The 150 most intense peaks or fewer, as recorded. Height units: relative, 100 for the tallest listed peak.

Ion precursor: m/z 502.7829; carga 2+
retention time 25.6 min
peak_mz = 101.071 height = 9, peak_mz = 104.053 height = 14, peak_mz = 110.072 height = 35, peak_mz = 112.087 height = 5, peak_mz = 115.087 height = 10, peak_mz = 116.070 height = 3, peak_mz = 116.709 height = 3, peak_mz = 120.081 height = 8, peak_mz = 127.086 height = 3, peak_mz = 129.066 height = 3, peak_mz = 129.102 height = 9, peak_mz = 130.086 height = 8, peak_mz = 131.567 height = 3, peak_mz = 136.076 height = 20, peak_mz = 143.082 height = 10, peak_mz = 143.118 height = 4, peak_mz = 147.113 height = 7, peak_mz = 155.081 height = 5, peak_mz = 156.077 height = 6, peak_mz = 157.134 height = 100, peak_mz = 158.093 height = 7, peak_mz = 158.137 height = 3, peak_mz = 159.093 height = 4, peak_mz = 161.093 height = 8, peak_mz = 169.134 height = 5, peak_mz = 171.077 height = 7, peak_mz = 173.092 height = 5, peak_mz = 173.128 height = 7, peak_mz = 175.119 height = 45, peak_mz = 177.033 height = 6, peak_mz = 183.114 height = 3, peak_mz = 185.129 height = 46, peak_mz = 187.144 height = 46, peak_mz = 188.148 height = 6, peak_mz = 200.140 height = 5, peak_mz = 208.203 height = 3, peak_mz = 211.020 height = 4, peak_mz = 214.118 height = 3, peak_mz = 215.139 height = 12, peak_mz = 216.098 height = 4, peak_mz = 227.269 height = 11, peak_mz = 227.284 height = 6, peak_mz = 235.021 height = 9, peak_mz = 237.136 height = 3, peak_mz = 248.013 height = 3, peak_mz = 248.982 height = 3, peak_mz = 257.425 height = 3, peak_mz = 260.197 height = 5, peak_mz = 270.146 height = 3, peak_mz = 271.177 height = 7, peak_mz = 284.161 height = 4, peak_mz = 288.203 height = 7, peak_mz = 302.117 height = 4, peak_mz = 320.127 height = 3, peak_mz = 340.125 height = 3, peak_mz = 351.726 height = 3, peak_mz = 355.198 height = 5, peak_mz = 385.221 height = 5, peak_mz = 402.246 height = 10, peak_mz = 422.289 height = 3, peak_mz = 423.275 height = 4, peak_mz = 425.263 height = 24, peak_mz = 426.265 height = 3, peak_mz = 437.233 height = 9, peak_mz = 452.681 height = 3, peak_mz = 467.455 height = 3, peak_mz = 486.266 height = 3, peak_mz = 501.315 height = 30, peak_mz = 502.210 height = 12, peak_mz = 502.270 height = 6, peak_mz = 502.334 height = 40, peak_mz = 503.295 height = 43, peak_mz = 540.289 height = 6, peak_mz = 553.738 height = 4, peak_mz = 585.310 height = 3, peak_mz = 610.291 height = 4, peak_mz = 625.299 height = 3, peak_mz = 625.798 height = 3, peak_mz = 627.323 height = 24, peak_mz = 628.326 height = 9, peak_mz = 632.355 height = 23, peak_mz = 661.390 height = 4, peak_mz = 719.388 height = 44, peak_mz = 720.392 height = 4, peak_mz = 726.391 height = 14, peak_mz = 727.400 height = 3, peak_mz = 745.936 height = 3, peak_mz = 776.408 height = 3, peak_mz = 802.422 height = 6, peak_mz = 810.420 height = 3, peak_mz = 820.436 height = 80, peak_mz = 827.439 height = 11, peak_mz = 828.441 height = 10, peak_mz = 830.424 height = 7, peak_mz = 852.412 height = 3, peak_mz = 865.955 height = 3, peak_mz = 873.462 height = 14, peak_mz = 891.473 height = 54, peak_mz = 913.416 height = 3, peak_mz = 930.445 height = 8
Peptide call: IATSMVNLR (confidence 99%)
Modified residues: none | Elemental formula: C42H77N13O13S | Calculated mass: 1003.5485 Da | Error: +2.8 ppm | Bond coverage: 7 of 8 | Measured neutral mass: 1003.551 Da
Explained peaks: M immonium at 104.05, R-NH3 immonium at 112.09, int AT-H2O at 155.08, a2 at 157.13, y1-NH3 at 158.09, a2 13C at 158.14, int AT at 173.09, y1 at 175.12, b2 at 185.13, int VN at 214.12, y2-NH3 at 271.18, y2 at 288.20, int TSM-H2O at 302.12, int TSM at 320.13, b4-H2O at 355.20, y3-NH3 at 385.22, y3 at 402.25, y8-H2O++ at 437.23, b6-H2O at 585.31, y5 at 632.36, y6 at 719.39, y6 13C at 720.39, y7-H2O at 802.42, y7 at 820.44, y8-H2O at 873.46, y8 at 891.47

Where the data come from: Digestion protease: trypsin. Peptides were fragmented with HCD.